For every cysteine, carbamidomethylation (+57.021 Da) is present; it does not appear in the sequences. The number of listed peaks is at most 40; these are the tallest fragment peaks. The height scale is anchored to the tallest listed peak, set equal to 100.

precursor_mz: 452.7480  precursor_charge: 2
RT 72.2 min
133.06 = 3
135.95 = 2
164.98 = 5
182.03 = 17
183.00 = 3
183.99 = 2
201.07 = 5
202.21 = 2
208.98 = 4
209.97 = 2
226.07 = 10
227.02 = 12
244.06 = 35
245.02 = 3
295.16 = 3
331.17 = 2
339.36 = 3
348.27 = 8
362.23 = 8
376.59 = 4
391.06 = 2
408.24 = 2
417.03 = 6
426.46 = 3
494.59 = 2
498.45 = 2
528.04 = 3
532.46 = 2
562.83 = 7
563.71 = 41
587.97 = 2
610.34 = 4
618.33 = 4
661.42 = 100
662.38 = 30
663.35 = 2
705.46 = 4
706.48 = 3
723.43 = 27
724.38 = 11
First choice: DQPRLLY - high
Chemical formula: C41H65N11O12 | Calculated mass: 903.4814 Da | Precursor mass error: +0.0 ppm | Explained intensity: 68% | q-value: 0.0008 | Neutral mass: 903.481 Da | Residues whose order the peaks leave open: D1-Q2, P3-R4
Labelled peaks: 182.03 (y1+) | 295.16 (y2+) | 408.24 (y3+) | 661.42 (y5+) | 331.17 (y5++) | 244.06 (b2+) | 610.34 (b5+) | 723.43 (b6+) | 362.23 (b6++) | 226.07 (b2-H2O+) | 227.02 (b2-NH3+) | 705.46 (b6-H2O+) | 662.38 (y5+ M+1) | 724.38 (b6+ M+1)

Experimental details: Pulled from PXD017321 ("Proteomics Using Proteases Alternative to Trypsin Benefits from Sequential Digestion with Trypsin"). Sample: Schizosaccharomyces pombe OY26. Recorded for this sample: strain: oy26; material: whole cell lysate; extract: in-gel digest with AspN. Cleaved with Asp-N. Run on LTQ Orbitrap Elite, fragmented with CID. Fragment tolerance: 0.5 m/z.